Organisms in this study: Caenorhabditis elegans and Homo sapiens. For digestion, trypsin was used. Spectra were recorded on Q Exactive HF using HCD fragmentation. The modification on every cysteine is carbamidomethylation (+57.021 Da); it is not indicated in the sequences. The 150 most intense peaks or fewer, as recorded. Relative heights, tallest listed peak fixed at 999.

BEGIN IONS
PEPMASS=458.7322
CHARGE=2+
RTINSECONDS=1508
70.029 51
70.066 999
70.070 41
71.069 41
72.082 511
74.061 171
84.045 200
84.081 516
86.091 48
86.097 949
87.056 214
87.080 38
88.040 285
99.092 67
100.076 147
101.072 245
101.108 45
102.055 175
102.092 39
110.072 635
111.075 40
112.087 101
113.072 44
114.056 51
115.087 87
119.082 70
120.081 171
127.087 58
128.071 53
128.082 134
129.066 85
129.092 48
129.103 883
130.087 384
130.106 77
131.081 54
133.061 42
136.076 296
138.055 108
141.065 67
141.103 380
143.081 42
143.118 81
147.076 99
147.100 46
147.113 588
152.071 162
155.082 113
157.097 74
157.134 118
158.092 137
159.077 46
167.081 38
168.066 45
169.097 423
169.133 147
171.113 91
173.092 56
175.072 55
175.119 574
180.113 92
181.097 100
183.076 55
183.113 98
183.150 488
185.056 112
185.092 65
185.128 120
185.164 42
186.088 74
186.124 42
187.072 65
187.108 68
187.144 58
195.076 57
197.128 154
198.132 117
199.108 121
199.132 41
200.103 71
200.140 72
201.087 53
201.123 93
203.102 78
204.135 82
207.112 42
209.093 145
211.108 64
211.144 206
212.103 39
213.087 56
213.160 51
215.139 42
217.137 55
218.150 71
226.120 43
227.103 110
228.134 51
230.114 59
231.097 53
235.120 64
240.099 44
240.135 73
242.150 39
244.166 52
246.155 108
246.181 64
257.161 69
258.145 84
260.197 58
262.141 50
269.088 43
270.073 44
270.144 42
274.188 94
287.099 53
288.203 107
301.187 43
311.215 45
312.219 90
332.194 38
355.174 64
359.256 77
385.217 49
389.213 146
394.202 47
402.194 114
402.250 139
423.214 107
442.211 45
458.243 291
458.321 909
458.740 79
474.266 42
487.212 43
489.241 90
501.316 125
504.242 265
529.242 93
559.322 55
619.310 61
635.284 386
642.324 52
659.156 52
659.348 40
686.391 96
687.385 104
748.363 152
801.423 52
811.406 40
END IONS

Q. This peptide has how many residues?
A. Its length is 9 residues.

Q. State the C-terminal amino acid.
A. Lysine (K).

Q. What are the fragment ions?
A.
mz,ion
147.11,y1 +K
218.15,y2 +A
332.19,y3 +N
389.21,y4 +G
504.24,y5 +N(+0.98)
635.28,y6 +M
748.36,y7 +I
423.21,y8++ +P
169.10,b2 +AP
129.10,y1-H2O
130.09,y1-NH3
200.14,y2-H2O
201.12,y2-NH3
487.21,y5-NH3
141.10,a2
287.10,int(N(+0.98)GN)
70.07,immonium P
84.08,immonium K-NH3
86.10,immonium L/I
87.06,immonium N
101.11,immonium K
71.07,immonium P 13C
130.11,y1-H2O 13C

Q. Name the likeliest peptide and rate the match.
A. {"APIMN(+0.98)GNAK": "99%"}

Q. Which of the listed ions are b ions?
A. b2.

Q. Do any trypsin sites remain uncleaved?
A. Zero.